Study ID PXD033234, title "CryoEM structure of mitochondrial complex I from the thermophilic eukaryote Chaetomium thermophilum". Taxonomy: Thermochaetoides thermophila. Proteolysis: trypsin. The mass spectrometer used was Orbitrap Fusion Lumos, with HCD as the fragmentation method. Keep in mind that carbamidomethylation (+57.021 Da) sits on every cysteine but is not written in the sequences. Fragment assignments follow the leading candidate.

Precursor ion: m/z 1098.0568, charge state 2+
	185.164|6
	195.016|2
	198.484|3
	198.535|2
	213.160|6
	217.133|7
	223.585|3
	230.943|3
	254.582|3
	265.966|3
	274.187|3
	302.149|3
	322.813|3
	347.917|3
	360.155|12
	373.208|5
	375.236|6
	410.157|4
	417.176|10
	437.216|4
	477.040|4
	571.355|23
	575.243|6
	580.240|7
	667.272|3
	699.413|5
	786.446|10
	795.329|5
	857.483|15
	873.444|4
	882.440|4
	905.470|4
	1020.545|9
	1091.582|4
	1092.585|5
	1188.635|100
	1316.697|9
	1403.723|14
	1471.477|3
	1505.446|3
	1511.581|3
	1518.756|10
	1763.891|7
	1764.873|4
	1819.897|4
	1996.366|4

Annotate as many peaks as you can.
274.187 → y2 +VR
375.236 → y3 +T
571.355 → y5 +PV
699.413 → y6 +Q
786.446 → y7 +S
857.483 → y8 +A
1020.545 → y9 +Y
1091.582 → y10 +A
1188.635 → y11 +P
1316.697 → y12 +Q
1403.723 → y13 +S
1518.756 → y14 +D
1819.897 → y17 +GPF
213.160 → b2 +LV
185.164 → a2
302.149 → int GPF
360.155 → int PFD
417.176 → int GPFD
575.243 → int PFDSQ
1092.585 → y10 isotope

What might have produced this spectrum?
LVYGPFDSQPAYASQPVTVR - very strong

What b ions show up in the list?
b2.

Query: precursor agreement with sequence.
The error is -3.1 ppm, given a calculated m/z of 1098.0602.

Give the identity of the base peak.
The identity of the m/z 1188.635 peak is y11: the last 11 residues (PAYASQPVTVR), charge 1+.